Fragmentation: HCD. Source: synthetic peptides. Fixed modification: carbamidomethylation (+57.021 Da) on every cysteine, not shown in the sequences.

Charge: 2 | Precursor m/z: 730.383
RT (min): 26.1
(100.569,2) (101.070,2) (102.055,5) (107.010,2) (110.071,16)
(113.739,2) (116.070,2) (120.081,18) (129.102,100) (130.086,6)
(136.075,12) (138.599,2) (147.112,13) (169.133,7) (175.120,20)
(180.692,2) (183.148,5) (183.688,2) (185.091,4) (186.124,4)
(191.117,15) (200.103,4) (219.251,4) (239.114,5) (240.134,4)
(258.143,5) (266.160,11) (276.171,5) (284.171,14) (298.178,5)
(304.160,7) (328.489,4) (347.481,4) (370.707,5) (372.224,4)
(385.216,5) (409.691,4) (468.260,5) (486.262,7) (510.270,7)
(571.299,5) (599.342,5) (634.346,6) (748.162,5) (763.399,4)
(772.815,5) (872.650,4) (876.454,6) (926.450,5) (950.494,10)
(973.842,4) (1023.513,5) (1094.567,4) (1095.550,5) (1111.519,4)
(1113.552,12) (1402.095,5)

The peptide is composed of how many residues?
12 residues.

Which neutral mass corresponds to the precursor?
The m/z less the proton mass (1.00728), all multiplied by 2, is 1458.751 Da.

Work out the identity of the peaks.
imm(H)	110.071
imm(F)	120.081
y1-H2O	129.102
y1-NH3	130.086
imm(Y)	136.075
y1	147.112
a2	191.117
y2-H2O	266.160
y2	284.171
y3	385.216
y4-H2O	468.260
y4	486.262
b4	510.270
y5	599.342
y8	950.494
y9-H2O	1095.550
y9	1113.552

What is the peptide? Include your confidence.
1. AFKYSYTLTTHK | firm

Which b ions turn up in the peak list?
b4.

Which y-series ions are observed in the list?
y1, y2, y3, y4, y5, y8 and y9.

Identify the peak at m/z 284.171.
Identity of m/z 284.171: y2 - the last 2 residues (HK), charge 1+.